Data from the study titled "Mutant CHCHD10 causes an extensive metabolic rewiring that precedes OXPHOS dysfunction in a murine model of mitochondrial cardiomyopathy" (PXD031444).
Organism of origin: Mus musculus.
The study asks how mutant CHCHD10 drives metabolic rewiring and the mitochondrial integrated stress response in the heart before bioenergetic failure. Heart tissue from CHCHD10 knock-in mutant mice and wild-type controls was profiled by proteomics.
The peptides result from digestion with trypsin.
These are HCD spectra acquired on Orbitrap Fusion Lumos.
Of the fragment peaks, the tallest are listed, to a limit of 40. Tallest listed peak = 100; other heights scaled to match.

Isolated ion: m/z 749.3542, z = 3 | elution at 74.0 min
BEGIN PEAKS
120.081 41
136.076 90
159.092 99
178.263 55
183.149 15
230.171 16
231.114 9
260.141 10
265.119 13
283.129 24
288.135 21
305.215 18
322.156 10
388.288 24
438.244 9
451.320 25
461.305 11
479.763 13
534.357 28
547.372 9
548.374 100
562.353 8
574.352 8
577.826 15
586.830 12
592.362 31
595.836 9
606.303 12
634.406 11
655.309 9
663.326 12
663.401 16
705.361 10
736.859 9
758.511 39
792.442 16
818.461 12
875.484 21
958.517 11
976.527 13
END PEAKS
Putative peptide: TK[+304.2071]EEM[+15.9949]SNANFGFTWYT
Probability correct: 80%
Not ruled out: none of these (prob. 20%)
Precursor neutral mass: 2245.041 Da
Ion assignments:
  120.081 imm. F
  136.076 imm. Y
  159.092 imm. W
  265.119 y2-H2O
  283.129 y2
  305.215 intact tag
  534.357 b2
  606.303 b8++
  663.326 b9++
  663.401 b3
  736.859 b10++
  792.442 b4
  875.484 b5-CH4SO